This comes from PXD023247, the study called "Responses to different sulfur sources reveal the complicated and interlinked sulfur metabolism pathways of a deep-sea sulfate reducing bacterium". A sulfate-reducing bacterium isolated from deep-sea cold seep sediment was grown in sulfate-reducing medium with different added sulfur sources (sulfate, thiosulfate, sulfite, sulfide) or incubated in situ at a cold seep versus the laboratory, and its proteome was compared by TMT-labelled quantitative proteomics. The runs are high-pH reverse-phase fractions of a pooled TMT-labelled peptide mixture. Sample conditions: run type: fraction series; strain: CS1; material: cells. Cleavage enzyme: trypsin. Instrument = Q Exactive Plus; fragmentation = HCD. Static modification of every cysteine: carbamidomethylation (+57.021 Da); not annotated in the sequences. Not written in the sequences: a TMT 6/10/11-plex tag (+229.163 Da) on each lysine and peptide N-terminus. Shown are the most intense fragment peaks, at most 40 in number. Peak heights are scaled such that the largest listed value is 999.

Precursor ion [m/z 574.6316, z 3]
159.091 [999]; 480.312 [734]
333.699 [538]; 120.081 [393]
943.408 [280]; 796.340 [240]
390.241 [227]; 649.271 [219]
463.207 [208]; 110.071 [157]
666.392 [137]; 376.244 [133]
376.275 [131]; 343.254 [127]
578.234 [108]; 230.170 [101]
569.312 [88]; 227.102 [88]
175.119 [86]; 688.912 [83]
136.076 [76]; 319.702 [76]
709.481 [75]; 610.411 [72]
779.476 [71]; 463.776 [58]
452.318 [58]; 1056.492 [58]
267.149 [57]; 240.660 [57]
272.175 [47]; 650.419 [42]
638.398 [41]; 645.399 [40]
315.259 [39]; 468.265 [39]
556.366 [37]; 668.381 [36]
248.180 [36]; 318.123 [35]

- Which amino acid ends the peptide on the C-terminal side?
  Arginine [R].

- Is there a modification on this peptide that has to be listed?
  No, none.

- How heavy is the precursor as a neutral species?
  (m/z − 1.00728) × 3 = 1720.873 Da.

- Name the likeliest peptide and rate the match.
  LHWLFFADQCR
Reliability: very high

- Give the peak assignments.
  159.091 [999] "immonium W"; 480.312 [734] "b2"
333.699 [538] "b3^2"; 120.081 [393] "immonium F"
943.408 [280] "y7"; 796.340 [240] "y6"
390.241 [227] "b4^2"; 649.271 [219] "y5"
463.207 [208] "y3"; 110.071 [157] "immonium H"
666.392 [137] "b3"; 376.244 [133] "?"
376.275 [131] "?"; 343.254 [127] "b1"
578.234 [108] "y4"; 230.170 [101] "intact tag"
569.312 [88] "?"; 227.102 [88] "?"
175.119 [86] "y1"; 688.912 [83] "?"
136.076 [76] "?"; 319.702 [76] "?"
709.481 [75] "?"; 610.411 [72] "?"
779.476 [71] "b4"; 463.776 [58] "b5^2"
452.318 [58] "a2"; 1056.492 [58] "y8"
267.149 [57] "?"; 240.660 [57] "b2^2"
272.175 [47] "?"; 650.419 [42] "?"
638.398 [41] "a3"; 645.399 [40] "?"
315.259 [39] "a1"; 468.265 [39] "?"
556.366 [37] "?"; 668.381 [36] "?"
248.180 [36] "?"; 318.123 [35] "y2-NH3"